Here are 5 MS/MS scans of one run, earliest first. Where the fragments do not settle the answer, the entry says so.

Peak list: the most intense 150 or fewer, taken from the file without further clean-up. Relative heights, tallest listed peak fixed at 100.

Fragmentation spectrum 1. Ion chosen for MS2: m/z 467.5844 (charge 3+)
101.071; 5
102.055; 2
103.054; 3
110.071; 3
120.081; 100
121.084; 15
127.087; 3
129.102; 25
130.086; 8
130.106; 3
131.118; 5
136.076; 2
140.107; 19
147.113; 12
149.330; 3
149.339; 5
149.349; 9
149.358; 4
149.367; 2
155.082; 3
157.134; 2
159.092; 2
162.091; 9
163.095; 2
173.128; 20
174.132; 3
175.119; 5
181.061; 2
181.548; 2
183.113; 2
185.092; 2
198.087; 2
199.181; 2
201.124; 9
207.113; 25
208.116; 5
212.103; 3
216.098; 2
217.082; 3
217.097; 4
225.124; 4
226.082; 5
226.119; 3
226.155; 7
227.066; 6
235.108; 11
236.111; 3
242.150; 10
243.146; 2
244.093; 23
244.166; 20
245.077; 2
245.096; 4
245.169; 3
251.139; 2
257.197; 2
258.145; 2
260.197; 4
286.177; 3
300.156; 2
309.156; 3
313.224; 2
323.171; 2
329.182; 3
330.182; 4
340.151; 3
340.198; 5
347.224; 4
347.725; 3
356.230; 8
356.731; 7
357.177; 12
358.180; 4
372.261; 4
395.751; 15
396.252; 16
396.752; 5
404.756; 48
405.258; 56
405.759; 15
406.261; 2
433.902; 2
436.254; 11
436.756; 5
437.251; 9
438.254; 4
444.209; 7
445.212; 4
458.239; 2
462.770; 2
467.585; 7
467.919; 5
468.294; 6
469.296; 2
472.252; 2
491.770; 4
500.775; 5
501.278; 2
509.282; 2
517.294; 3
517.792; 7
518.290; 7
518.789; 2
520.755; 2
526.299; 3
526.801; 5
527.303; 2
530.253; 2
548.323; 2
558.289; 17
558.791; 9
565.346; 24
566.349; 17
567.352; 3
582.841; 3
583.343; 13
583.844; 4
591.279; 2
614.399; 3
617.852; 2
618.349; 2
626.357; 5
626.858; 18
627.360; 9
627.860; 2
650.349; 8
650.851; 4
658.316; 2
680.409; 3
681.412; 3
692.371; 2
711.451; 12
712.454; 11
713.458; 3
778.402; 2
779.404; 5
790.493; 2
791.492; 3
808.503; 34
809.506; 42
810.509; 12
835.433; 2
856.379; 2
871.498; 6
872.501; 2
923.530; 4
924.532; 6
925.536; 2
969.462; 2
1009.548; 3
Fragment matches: 101.071 imm(Q), 102.055 imm(E), 129.102 y1-H2O, 130.086 y1-NH3, 130.106 y1-H2O isotope, 147.113 y1, 260.197 y2, 286.177 b2, 433.902 y10+++, 436.254 y7++, 436.756 y7++ isotope, 467.585 p+++, 467.919 p+++ isotope, 491.770 y8-H2O++, 500.775 y8++, 501.278 y8++ isotope, 520.755 b8++, 558.289 y9++, 558.791 y9++ isotope, 650.349 y10++, 650.851 y10++ isotope, 871.498 y7, 872.501 y7 isotope
Candidate: TK(prop)DEPQRETLK - 0.40

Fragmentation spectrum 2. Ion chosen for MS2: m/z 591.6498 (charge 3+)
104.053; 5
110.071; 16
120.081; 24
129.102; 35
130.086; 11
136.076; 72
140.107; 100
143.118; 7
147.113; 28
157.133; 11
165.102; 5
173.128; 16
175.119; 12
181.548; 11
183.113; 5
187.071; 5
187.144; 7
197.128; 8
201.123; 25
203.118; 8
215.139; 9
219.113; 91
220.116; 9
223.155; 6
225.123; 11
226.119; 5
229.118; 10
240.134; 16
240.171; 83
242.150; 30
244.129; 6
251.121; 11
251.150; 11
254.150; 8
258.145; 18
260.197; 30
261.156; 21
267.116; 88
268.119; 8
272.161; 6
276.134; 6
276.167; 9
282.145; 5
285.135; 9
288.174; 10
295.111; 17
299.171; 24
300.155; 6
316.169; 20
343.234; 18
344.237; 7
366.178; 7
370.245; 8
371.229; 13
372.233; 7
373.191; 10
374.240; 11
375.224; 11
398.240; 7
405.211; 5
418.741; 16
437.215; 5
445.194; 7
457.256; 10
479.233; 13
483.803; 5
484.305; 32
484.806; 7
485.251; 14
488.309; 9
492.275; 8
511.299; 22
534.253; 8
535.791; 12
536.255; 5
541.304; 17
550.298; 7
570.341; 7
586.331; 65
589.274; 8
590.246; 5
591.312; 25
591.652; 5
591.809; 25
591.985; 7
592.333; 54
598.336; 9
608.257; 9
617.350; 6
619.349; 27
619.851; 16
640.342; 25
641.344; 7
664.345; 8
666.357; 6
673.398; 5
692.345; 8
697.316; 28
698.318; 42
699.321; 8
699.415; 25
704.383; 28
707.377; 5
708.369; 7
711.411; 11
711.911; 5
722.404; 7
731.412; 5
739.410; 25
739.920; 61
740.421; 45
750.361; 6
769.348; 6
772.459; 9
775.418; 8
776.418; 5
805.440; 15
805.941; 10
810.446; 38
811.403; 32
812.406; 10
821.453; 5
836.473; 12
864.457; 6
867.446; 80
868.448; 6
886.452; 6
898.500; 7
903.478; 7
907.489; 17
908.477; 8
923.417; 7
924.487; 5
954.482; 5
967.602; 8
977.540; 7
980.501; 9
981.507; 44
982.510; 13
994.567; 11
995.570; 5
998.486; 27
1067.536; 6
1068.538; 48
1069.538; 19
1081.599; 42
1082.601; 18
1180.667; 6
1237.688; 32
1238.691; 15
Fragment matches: 104.053 imm(M), 110.071 imm(H), 129.102 y1-H2O, 130.086 y1-NH3, 136.076 imm(Y), 147.113 y1, 244.129 y2-NH3, 261.156 y2, 267.116 a2, 268.119 a2 isotope, 282.145 int(AVE-H2O), 295.111 b2, 299.171 int(GK(prop)G), 300.155 int(AVE), 366.178 int(VEH), 371.229 int(VSK(prop)), 372.233 int(VSK(prop)) isotope, 373.191 int(MGK(prop)), 374.240 y3, 398.240 int(GK(prop)GV), 437.215 int(AVEH), 511.299 y4, 536.255 b4, 541.304 y9++, 591.652 p+++, 591.985 p+++ isotope, 619.349 y11++, 619.851 y11++ isotope, 640.342 y5, 641.344 y5 isotope, 664.345 a6, 692.345 b6, 711.411 y12++, 711.911 y12++ isotope, 731.412 y13-NH3++, 739.410 y6, 739.920 y13++, 740.421 y13++ isotope, 805.440 y14++, 805.941 y14++ isotope, 810.446 y7, 977.540 y8-NH3, 994.567 y8, 995.570 y8 isotope, 1081.599 y9, 1082.601 y9 isotope, 1180.667 y10, 1237.688 y11, 1238.691 y11 isotope
Candidate: YMGK(prop)GVSK(prop)AVEHINK - 0.90

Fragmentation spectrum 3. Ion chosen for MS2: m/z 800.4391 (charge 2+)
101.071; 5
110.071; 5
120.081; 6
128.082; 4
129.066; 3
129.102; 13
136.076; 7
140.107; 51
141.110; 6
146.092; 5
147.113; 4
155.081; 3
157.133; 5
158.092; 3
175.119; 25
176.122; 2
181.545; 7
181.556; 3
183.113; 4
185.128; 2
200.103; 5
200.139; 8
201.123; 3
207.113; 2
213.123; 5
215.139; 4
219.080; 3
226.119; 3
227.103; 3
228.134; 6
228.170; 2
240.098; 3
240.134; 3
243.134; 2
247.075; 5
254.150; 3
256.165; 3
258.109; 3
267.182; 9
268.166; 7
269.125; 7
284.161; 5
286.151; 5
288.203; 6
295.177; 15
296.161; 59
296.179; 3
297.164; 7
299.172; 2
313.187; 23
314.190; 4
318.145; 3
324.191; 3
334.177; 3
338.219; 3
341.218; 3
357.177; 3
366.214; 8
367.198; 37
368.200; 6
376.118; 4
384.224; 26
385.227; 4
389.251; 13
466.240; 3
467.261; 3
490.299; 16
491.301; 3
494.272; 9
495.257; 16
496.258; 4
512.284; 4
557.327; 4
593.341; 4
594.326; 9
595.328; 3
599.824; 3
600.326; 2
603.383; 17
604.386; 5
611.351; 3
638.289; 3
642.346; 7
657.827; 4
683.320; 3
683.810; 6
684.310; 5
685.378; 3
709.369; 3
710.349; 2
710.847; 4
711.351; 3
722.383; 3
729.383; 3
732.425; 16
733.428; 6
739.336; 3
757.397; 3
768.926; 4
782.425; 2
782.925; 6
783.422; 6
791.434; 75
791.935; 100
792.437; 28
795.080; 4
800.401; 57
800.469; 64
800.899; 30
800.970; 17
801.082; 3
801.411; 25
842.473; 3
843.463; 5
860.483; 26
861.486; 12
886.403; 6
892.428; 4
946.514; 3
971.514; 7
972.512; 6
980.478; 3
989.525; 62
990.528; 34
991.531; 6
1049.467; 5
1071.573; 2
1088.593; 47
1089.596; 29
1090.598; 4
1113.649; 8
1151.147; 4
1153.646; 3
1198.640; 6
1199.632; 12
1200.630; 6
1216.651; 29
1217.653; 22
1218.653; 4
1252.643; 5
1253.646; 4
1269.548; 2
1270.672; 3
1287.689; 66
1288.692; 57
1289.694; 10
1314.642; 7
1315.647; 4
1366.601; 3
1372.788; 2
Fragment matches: 101.071 a1, 158.092 y1-NH3, 175.119 y1, 176.122 y1 isotope, 200.103 int(AQ), 200.139 int(QV-CO), 215.139 int(LT), 228.134 int(QV), 228.170 int(K(prop)A-CO), 240.098 int(EQ-H2O), 243.134 int(EL), 256.165 int(K(prop)A), 258.109 int(EQ), 288.203 y2, 295.177 b2-H2O, 296.161 b2-NH3, 296.179 b2-H2O isotope, 297.164 b2-NH3 isotope, 299.172 int(AQV), 313.187 b2, 314.190 b2 isotope, 357.177 int(QVE), 366.214 b3-H2O, 367.198 b3-NH3, 368.200 b3-NH3 isotope, 384.224 b3, 385.227 b3 isotope, 389.251 y3, 490.299 y4, 491.301 y4 isotope, 494.272 b4-H2O, 512.284 b4, 593.341 b5-H2O, 594.326 b5-NH3, 595.328 b5-NH3 isotope, 599.824 y10-H2O++, 600.326 y10-H2O++ isotope, 603.383 y5, 604.386 y5 isotope, 611.351 b5, 722.383 b6-H2O, 732.425 y6, 733.428 y6 isotope, 791.434 p-H2O++, 791.935 p-H2O++ isotope, 792.437 p-H2O++ 2nd isotope, 842.473 y7-H2O, 843.463 y7-NH3, 860.483 y7, 861.486 y7 isotope, 971.514 y8-H2O, 972.512 y8-H2O isotope, 989.525 y8, 990.528 y8 isotope, 991.531 y8 2nd isotope, 1071.573 y9-NH3, 1088.593 y9, 1089.596 y9 isotope, 1090.598 y9 2nd isotope, 1198.640 y10-H2O, 1199.632 y10-NH3, 1200.630 y10-NH3 isotope, 1216.651 y10, 1217.653 y10 isotope, 1218.653 y10 2nd isotope, 1270.672 y11-NH3, 1287.689 y11, 1288.692 y11 isotope, 1289.694 y11 2nd isotope
Candidate: QK(prop)AQVEQELTTLR - 0.90

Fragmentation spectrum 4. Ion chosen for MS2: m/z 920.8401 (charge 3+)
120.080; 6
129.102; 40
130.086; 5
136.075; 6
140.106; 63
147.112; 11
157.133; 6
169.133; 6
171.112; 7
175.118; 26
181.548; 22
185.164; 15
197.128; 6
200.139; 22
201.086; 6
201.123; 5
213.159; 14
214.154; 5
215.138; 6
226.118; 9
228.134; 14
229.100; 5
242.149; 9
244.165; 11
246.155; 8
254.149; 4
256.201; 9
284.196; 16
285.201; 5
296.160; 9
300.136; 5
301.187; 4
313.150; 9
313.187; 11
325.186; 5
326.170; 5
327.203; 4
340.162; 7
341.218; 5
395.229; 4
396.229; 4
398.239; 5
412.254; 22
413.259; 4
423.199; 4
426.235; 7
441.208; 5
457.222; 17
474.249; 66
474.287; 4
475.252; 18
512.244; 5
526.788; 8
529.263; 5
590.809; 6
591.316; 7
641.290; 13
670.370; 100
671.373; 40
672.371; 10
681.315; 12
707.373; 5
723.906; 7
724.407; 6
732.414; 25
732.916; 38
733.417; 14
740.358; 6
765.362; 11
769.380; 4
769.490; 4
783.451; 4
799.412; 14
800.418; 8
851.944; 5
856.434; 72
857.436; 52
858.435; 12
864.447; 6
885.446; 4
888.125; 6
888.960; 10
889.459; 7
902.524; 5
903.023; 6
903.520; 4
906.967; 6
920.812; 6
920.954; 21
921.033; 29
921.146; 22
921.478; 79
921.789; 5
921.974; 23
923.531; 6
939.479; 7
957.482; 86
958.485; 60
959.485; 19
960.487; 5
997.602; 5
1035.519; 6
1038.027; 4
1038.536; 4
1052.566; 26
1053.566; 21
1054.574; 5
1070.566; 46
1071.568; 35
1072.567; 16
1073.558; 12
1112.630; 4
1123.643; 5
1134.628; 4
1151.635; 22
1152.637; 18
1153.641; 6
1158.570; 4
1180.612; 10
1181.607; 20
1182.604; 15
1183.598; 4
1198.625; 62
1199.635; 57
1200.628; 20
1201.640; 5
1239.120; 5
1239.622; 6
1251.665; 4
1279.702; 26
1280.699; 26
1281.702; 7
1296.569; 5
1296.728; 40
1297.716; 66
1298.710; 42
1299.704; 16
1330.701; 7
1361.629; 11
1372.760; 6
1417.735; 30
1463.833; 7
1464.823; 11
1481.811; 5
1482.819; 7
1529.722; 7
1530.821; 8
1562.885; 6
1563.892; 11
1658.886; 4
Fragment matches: 169.133 int(PV-CO), 175.118 y1, 185.164 a2, 197.128 int(PV), 200.139 int(AK), 201.086 int(AE), 213.159 b2, 214.154 int(QL-CO), 215.138 int(LT), 226.118 int(PQ), 228.134 int(VQ), 229.100 int(PM), 242.149 int(QL), 246.155 y2, 256.201 a3, 284.196 b3, 285.201 b3 isotope, 300.136 int(PMA), 313.187 int(QK(prop)), 326.170 int(EPV), 340.162 int(PQN), 341.218 int(VQL), 412.254 int(VQK(prop)), 413.259 int(VQK(prop)) isotope, 441.208 int(PQNT), 457.222 y4-NH3, 474.249 y4, 475.252 y4 isotope, 512.244 int(PQNTA), 526.788 b10++, 590.809 y11-H2O++, 591.316 y11-H2O++ isotope, 641.290 int(PQNTAE), 670.370 y6, 671.373 y6 isotope, 672.371 y6 2nd isotope, 723.906 b13-NH3++, 724.407 b13-NH3++ isotope, 732.414 b13++, 732.916 b13++ isotope, 733.417 b13++ 2nd isotope, 799.412 y7, 800.418 y7 isotope, 856.434 y8, 857.436 y8 isotope, 858.435 y8 2nd isotope, 902.524 b16++, 903.023 b16++ isotope, 903.520 b16++ 2nd isotope, 923.531 b9, 939.479 y9-H2O, 957.482 y9, 958.485 y9 isotope, 959.485 y9 2nd isotope, 960.487 y9 3rd isotope, 1052.566 b10, 1053.566 b10 isotope, 1054.574 b10 2nd isotope, 1070.566 y10, 1071.568 y10 isotope, 1072.567 y10 2nd isotope, 1123.643 a11, 1151.635 b11, 1152.637 b11 isotope, 1153.641 b11 2nd isotope, 1180.612 y11-H2O, 1181.607 y11-NH3, 1182.604 y11-NH3 isotope, 1183.598 y11-NH3 2nd isotope, 1198.625 y11, 1199.635 y11 isotope, 1200.628 y11 2nd isotope, 1201.640 y11 3rd isotope, 1279.702 b12, 1280.699 b12 isotope, 1281.702 b12 2nd isotope, 1463.833 b13, 1481.811 y13, 1482.819 y13 isotope, 1562.885 b14, 1563.892 b14 isotope
Candidate: VLAKPQNTAEVQK(prop)VQLTGEPVPMAR - 0.90

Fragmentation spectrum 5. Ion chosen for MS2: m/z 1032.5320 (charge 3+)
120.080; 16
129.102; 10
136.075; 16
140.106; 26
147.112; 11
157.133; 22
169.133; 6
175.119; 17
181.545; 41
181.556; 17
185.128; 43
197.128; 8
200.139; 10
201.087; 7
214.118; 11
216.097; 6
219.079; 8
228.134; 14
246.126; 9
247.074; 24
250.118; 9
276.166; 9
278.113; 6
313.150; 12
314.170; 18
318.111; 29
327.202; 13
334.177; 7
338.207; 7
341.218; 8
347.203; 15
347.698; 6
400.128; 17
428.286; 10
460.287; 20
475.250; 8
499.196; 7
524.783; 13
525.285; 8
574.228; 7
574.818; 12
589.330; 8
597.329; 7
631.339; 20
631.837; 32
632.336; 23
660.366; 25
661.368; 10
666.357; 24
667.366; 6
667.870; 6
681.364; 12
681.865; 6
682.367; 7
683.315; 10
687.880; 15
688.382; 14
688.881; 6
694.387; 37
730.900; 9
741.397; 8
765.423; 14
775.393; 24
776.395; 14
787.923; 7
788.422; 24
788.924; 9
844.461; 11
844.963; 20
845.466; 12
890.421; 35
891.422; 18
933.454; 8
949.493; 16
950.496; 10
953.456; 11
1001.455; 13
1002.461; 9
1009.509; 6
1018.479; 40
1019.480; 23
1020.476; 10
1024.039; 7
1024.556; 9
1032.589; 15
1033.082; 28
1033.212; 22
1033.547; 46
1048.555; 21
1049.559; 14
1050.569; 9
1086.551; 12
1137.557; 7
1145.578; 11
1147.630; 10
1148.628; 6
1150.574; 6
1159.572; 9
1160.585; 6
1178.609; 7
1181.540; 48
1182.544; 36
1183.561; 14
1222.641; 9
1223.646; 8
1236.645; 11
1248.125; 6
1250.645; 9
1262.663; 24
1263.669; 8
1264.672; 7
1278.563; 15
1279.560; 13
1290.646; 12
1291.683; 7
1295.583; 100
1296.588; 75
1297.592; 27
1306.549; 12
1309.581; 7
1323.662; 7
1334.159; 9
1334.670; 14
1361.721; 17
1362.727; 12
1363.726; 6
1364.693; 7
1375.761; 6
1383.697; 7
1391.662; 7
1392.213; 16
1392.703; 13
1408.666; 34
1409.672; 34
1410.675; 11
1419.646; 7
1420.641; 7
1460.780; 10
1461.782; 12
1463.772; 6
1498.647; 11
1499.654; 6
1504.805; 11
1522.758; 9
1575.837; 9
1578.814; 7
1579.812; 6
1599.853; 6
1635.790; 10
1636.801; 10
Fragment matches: 136.075 imm(Y), 157.133 a2, 175.119 y1, 185.128 b2, 200.139 int(NL-CO), 201.087 int(AE), 214.118 int(VN), 216.097 int(SQ), 228.134 int(NL), 250.118 int(NY-CO), 276.166 y2, 278.113 int(NY), 313.150 int(PSQ), 314.170 b3, 327.202 int(VNL), 341.218 int(NLI), 347.203 y3, 460.287 y4, 589.330 y5, 631.837 b11++, 632.336 b11++ isotope, 660.366 y6, 661.368 y6 isotope, 681.364 b12++, 681.865 b12++ isotope, 682.367 b12++ 2nd isotope, 730.900 b13++, 741.397 int(PSQMLK(prop)), 775.393 y7, 776.395 y7 isotope, 787.923 b14++, 844.461 b15++, 844.963 b15++ isotope, 845.466 b15++ 2nd isotope, 890.421 y8, 891.422 y8 isotope, 1001.455 y9-NH3, 1002.461 y9-NH3 isotope, 1018.479 y9, 1019.480 y9 isotope, 1020.476 y9 2nd isotope, 1181.540 y10, 1182.544 y10 isotope, 1262.663 b11, 1263.669 b11 isotope, 1264.672 b11 2nd isotope, 1278.563 y11-NH3, 1279.560 y11-NH3 isotope, 1295.583 y11, 1296.588 y11 isotope, 1297.592 y11 2nd isotope, 1361.721 b12, 1362.727 b12 isotope, 1363.726 b12 2nd isotope, 1408.666 y12, 1409.672 y12 isotope, 1410.675 y12 2nd isotope, 1460.780 b13, 1461.782 b13 isotope, 1635.790 y14, 1636.801 y14 isotope
Candidate: LAEPSQMLK(prop)HAVVNLINYQDDAELATR - 0.85

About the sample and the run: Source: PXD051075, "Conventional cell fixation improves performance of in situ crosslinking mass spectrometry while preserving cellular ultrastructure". Species listed for the study: Escherichia coli and Homo sapiens. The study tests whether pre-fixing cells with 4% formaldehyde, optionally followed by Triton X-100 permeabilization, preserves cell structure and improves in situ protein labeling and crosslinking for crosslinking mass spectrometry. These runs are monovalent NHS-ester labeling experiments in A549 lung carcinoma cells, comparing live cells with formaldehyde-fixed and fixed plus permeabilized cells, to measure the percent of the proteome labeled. Experimental condition: strain: A549; material: cells; treatment: no fixation; dose: 1 mM labeling reagent; time: 30 min labeling; medium: Ham's F-12K with 10% FBS. The enzyme used for digestion was trypsin. The instrument was Orbitrap Eclipse, and the fragmentation method was HCD.